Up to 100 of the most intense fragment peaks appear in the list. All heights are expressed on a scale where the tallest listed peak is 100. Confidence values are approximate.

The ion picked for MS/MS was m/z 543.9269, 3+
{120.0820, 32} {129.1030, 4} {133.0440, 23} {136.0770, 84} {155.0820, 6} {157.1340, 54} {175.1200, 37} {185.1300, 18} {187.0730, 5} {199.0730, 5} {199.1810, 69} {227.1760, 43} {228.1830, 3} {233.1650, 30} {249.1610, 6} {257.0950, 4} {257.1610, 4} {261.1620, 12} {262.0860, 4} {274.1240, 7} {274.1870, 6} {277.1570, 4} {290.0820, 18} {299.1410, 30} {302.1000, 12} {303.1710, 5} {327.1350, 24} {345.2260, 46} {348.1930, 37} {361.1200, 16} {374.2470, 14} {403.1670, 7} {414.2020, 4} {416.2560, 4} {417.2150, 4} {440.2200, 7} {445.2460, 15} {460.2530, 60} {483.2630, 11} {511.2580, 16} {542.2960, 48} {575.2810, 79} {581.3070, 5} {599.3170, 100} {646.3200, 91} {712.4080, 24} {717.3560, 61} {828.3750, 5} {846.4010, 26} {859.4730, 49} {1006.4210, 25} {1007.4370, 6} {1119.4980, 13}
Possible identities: {"ALYYLC(cam)EAADDAVR": "99%"}
PTMs: carbamidomethylation on C6; Elemental formula: C71H108N18O24S; Theoretical neutral mass: 1628.7505 Da; Mass error: +5.2 ppm; Bond coverage: 12 of 13; Neutral mass: 1628.759 Da
Peak labels:
- y1, 175.1200
- y2, 274.1870
- y3, 345.2260
- y4, 460.2530
- y5, 575.2810
- y6, 646.3200
- y7, 717.3560
- y8, 846.4010
- y9, 1006.4210
- b2, 185.1300
- b3, 348.1930
- b4, 511.2580
- y2-NH3, 257.1610
- a2, 157.1340
- a4, 483.2630
- int. AD, 187.0730
- int. LY-CO, 249.1610
- int. C(cam)E-CO, 262.0860
- int. LC(cam), 274.1240
- int. LY, 277.1570
- int. C(cam)E, 290.0820
- int. YY-CO, 299.1410
- int. ADD, 302.1000
- int. YY, 327.1350
- int. C(cam)EA, 361.1200
- int. LC(cam)E, 403.1670
- int. LYY, 440.2200
- C(cam) immonium, 133.0440
- Y immonium, 136.0770

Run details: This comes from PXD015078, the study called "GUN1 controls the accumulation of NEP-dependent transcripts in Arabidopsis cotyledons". Sample organism: Arabidopsis thaliana. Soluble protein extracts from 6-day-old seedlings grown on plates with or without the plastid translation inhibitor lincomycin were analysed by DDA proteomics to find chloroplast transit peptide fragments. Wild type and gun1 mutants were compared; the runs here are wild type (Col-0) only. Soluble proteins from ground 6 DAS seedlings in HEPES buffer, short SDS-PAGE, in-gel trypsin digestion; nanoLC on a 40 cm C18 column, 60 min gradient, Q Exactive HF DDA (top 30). Sample details: strain: Col-0; genotype: wild type; material: seedlings (cotyledons); treatment: none (no lincomycin); time: 6 days after sowing; extract: soluble protein fraction. Digestion was done with trypsin.